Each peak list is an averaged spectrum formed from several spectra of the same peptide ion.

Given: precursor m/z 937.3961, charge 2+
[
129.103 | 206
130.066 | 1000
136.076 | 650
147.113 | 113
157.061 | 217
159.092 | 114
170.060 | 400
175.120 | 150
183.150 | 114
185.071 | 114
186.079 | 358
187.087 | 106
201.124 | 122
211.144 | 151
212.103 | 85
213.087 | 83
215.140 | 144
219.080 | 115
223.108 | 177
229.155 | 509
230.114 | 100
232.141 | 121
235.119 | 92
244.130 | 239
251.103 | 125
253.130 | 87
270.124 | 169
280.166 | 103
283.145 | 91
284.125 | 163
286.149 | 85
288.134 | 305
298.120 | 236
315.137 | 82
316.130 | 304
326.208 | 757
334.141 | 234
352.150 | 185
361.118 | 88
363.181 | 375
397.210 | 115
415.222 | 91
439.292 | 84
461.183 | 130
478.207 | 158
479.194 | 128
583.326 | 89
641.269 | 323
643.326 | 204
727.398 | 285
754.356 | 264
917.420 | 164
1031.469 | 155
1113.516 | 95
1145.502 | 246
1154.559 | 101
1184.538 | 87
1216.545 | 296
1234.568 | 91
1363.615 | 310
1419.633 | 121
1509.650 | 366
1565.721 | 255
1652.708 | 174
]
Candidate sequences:
  EWY(+31.99)FANNYIYDMGR | very strong
Modifications: dioxidation on Y3
Explained intensity: 33%
Cleavages seen: 12 of 13
Protein match: Nucleoside-specific channel-forming protein Tsx (tsx, P0A927)
Organism: Escherichia coli
Order taken from the database: E1-W2
Peaks accounted for:
* 136.076 = imm. Y
* 159.092 = imm. W
* 175.120 = y1
* 232.141 = y2
* 288.134 = a2
* 298.120 = b2-H2O
* 316.130 = b2
* 363.181 = y3
* 461.183 = y4-NH3
* 478.207 = y4
* 641.269 = y5
* 754.356 = y6
* 917.420 = y7
* 1031.469 = y8
* 1145.502 = y9
* 1216.545 = y10
* 1363.615 = y11

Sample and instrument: The sample material stems from Escherichia coli. Precursors were fragmented using HCD.